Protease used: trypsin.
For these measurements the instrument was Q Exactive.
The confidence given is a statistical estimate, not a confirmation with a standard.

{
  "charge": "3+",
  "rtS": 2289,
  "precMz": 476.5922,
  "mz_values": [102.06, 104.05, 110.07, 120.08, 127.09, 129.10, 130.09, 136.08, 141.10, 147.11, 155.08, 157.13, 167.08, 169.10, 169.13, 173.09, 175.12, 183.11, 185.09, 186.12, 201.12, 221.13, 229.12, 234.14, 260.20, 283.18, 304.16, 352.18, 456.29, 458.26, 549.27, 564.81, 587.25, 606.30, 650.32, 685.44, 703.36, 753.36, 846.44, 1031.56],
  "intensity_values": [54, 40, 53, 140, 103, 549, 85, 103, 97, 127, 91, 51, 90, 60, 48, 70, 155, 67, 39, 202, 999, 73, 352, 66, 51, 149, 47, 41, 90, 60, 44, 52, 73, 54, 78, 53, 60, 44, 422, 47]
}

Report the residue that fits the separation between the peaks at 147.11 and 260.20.
The spacing comes out at 113.09. That corresponds to leucine or isoleucine (L/I), residue mass 113.08.

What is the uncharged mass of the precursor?
1426.755 Da, found by subtracting 1.00728 from the m/z and multiplying the difference by 3.

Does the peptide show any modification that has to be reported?
Yes, specifically carbamidomethylation on C10.

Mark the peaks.
147.11: y1; 260.20: y2; 549.27: y4; 650.32: y5; 846.44: y7; 1031.56: y9; 564.81: y10^2+; 229.12: b2; 129.10: y1-H2O; 130.09: y1-NH3; 201.12: a2; 127.09: internal-PG-CO; 141.10: internal-AP-CO; 155.08: internal-PG; 169.10: internal-AP; 186.12: internal-GK; 283.18: internal-PGK; 587.25: internal-PVTC[Carbamidomethyl]E; 102.06: imm. E

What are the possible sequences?
DLAPGKPVTC[Carbamidomethyl]EIK
Conf.: 99%

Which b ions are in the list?
b2.